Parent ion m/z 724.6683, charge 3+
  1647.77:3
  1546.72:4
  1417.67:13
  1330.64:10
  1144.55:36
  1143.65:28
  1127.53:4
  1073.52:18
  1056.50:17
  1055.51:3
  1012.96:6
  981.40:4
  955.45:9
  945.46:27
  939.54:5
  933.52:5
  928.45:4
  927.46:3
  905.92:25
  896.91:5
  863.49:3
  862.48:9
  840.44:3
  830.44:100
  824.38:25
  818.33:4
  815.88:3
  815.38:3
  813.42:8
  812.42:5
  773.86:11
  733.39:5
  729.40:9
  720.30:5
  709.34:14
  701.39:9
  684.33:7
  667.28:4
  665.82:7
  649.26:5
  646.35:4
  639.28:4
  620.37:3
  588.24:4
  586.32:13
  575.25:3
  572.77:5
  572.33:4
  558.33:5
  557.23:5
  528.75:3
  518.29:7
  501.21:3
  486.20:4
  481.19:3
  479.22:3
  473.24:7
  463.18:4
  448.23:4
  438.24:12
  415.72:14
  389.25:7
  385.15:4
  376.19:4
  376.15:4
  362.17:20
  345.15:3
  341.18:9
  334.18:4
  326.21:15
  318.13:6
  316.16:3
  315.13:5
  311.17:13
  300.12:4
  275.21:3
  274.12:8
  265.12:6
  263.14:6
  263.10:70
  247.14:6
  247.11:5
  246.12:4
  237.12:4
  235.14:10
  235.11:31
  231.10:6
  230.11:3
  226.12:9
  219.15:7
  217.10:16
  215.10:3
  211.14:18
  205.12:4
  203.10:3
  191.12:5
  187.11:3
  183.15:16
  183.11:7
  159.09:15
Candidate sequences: {"FDVYTESWAQDPSQENKK": "99%"}
Precursor mass error: +1.1 ppm
Matched intensity: 65%
Bonds covered: 16 of 17
Protein match: Bile salt-activated lipase (CEL, P19835)
Position in protein: 384-401
Residues the ladder does not order: none
What each peak is: 159.09 = imm W, 187.11 = internal DV-28, 203.10 = internal TE-28, 215.10 = internal DV, 231.10 = internal TE, 235.11 = a2, 237.12 = internal YT-28, 246.12 = internal SW-28, 247.11 = internal YT-18, 263.10 = b2, 265.12 = internal YT, 274.12 = internal SW, 275.21 = y2, 300.12 = internal DPS, 315.13 = internal AQD, 318.13 = internal TES, 334.18 = a3, 345.15 = internal SWA, 362.17 = b3, 389.25 = y3, 415.72 = y7^2, 473.24 = y8^2, 481.19 = internal YTES, 501.21 = internal WAQD, 518.29 = y4, 528.75 = y9-17^2, 646.35 = y5, 665.82 = y11^2, 684.33 = internal PSQENK, 709.34 = y12^2, 733.39 = y6, 773.86 = y13^2, 812.42 = y7-18, 813.42 = y7-17, 815.38 = y14-18^2, 815.88 = y14-18^2 isotope, 824.38 = y14^2, 830.44 = y7, 896.91 = y15-18^2, 905.92 = y15^2, 927.46 = y8-18, 945.46 = y8, 955.45 = y16^2, 1012.96 = y17^2, 1055.51 = y9-18, 1056.50 = y9-17, 1073.52 = y9, 1127.53 = y10-17, 1144.55 = y10, 1330.64 = y11, 1417.67 = y12, 1546.72 = y13, 1647.77 = y14

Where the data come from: Sample from Homo sapiens. Recorded for this sample: material: breast milk. The fragments were produced by HCD.